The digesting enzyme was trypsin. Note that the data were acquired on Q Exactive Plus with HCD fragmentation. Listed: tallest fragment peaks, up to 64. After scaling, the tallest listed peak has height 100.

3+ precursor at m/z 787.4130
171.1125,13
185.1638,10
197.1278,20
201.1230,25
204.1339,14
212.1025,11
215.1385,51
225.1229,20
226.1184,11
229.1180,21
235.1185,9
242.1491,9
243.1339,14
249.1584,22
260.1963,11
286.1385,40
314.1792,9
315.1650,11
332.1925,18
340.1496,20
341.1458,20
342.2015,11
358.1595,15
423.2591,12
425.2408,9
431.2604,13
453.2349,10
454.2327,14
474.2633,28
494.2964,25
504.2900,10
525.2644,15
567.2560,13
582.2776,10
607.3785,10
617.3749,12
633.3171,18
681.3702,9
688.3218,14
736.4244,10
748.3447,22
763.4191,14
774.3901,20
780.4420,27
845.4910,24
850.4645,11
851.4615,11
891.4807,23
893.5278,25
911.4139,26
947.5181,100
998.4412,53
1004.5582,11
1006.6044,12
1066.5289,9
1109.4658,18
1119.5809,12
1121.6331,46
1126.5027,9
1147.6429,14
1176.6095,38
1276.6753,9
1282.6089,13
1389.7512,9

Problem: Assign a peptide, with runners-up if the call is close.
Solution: IYPHGLVLLDLQSYDSDVQGK
Estimated probability: 99%

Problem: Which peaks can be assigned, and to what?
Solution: {"204.1339": "y2", "332.1925": "y3", "431.2604": "y4", "633.3171": "y6", "748.3447": "y7", "911.4139": "y8", "998.4412": "y9", "1126.5027": "y10", "681.3702": "b6", "780.4420": "b7", "893.5278": "b8", "1006.6044": "b9", "1121.6331": "b10", "314.1792": "y3-H2O", "315.1650": "y3-NH3", "1109.4658": "y10-NH3", "249.1584": "a2", "342.2015": "internal-LLD", "504.2900": "internal-PHGLV", "617.3749": "internal-PHGLVL"}
Probably mixed in: ELDLEENKLESLPNEIAYLK [z=3] - b2 243.1339, y2 260.1963, b3 358.1595, y3 423.2591, y4 494.2964, y5 607.3785, y6 736.4244, y7 850.4645, y8 947.5181, y11 1276.6753, y12 1389.7512